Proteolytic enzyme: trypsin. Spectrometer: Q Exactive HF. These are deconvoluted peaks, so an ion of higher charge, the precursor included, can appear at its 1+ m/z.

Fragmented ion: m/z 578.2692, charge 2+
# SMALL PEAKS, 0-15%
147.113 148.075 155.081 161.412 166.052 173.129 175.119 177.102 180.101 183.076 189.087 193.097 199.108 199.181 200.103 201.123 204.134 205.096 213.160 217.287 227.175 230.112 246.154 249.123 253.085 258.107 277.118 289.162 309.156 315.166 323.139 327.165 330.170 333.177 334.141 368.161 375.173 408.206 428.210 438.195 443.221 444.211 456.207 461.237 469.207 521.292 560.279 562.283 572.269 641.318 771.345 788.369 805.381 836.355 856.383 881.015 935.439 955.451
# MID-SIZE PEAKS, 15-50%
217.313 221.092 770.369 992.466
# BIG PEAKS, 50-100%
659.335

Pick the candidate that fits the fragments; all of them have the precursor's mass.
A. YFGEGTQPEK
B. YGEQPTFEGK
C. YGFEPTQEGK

YGFEPTQEGK, labeled C. Matching the b and y ions to the spectrum gives 6 for A, 6 for B and 12 for C.

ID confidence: 99%
Assigned peaks:
659.335,y6
221.092,b2
992.466,y9
770.369,y7-H2O
277.118,int. FE
249.123,int. FE-CO
456.207,int. EPTQ
788.369,y7
368.161,b3
204.134,y2
205.096,int. GF
444.211,y4-NH3
177.102,int. GF-CO
641.318,y6-H2O
315.166,y3-H2O
327.165,int. PTQ
147.113,y1
193.097,a2
309.156,int. PTQ-H2O
562.283,y5
330.170,y6++
935.439,y8
333.177,y3
258.107,int. QE
334.141,int. GFE
199.108,int. PT
771.345,y7-NH3
443.221,y4-H2O
461.237,y4
230.112,int. TQ